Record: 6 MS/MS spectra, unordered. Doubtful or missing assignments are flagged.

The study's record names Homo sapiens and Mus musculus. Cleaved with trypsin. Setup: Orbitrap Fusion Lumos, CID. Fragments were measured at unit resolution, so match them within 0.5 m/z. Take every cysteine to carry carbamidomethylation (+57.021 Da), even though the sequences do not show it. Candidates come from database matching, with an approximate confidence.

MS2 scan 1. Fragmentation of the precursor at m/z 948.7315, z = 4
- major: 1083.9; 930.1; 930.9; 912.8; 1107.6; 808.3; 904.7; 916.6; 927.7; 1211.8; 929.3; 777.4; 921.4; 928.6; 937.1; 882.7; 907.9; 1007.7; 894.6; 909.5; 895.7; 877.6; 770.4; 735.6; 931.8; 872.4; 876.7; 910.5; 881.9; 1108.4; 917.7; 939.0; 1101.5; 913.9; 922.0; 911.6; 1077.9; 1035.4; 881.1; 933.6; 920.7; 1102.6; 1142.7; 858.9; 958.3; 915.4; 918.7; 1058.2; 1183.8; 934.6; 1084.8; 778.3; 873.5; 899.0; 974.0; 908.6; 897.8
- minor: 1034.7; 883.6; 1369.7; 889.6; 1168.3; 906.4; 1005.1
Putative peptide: no peptide assigned

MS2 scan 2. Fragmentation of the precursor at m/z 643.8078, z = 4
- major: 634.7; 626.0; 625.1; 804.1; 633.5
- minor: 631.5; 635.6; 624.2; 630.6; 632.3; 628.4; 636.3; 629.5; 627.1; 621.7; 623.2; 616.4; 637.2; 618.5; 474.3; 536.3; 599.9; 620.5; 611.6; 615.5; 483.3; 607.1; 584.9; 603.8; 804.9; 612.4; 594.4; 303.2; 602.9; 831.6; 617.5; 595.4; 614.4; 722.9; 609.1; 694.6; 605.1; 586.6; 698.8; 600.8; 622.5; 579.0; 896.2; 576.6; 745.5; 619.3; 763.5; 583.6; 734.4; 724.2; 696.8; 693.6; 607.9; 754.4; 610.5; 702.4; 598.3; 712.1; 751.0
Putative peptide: EGAQANRHTPLVEFEEEESDKR selected as M+1 (65%)
Fragment ions: y2 (303.2), b9^2+ (483.3), y9^2+ (584.9), b16^3+ (603.8), y5-H2O (616.4), y5-H2O 13C (617.5), b13^2+ (702.4), y6 (763.5), y13^2+ (804.1)

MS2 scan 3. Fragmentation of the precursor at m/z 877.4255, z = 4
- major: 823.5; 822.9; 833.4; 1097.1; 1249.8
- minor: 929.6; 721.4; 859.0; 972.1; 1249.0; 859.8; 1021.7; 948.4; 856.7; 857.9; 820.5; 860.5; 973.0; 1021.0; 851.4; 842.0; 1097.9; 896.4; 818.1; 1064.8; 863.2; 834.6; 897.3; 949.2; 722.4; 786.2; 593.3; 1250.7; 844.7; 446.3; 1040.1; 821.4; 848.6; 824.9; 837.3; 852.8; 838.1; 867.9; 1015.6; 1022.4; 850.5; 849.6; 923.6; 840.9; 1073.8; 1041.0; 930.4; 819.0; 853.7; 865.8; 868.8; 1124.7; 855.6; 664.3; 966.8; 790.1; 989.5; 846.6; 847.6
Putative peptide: SMPPSFGYSMKGATDIDKNGYPDLIVGAFGVDR selected as M+1 (85%)
Formula: C156H237N39O49S2
Cleavages seen: 7 of 32
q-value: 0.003
Organism: Homo sapiens
Fragment ions: y4 (446.3), y5 (593.3), y6 (664.3), y7 (721.4), y7 13C (722.4), y8 (820.5), y8 13C (821.4), y24^3+ (851.4), b25^3+ (896.4), b28^3+ (972.1), b29^3+ (1021.0), b21^2+ (1124.7)

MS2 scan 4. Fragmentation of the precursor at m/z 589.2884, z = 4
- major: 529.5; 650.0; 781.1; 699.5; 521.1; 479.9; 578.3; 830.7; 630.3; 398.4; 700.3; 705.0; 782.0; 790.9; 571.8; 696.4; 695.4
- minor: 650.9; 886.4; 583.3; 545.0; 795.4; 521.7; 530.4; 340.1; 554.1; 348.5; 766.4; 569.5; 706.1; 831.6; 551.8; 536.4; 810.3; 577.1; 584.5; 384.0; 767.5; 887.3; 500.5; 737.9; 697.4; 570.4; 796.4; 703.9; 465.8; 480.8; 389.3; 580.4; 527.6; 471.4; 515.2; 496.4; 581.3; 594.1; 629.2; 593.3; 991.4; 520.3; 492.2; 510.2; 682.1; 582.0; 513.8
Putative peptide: unassigned

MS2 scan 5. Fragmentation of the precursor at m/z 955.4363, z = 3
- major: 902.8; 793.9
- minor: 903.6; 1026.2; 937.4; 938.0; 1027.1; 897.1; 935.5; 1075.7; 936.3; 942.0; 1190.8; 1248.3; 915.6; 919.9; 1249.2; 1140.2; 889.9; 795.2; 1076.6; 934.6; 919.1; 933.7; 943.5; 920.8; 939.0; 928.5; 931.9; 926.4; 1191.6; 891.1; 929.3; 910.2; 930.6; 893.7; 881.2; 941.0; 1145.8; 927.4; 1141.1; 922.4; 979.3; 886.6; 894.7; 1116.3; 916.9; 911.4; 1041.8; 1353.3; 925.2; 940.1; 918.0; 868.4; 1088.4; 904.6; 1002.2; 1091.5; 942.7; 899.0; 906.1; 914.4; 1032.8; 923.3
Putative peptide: GTPLDTEVPM[Oxidation]ERVFDYSEYWEGAR selected as M+1 (60%)
Fragment ions: y19^3+ (793.9), y22^3+ (902.8), y16^2+ (1026.2), y17^2+ (1075.7), y18^2+ (1140.2), y19^2+ (1190.8), y20^2+ (1248.3)

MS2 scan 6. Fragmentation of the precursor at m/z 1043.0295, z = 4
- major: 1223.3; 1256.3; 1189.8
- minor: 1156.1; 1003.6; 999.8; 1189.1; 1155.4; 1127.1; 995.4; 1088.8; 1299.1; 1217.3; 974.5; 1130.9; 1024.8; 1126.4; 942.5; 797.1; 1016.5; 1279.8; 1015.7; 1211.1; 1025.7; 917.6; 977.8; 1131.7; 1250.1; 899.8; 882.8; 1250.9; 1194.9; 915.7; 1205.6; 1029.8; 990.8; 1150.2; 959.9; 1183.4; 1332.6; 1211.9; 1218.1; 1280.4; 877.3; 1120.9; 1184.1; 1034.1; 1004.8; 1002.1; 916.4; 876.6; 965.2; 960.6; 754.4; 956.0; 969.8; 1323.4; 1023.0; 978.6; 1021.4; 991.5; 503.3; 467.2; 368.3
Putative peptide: STTGAVTTGNYANWVQEKPDHLFTGLIGGTNNRAPGVPAR selected as M+1 (75%)
Fragment ions: y23^3+ (797.1), y25^3+ (882.8), y18^2+ (899.8), y26^3+ (915.7), y27^3+ (977.8), b19^2+ (1003.6), y20^2+ (1024.8), y22^2+ (1130.9), y23^2+ (1194.9)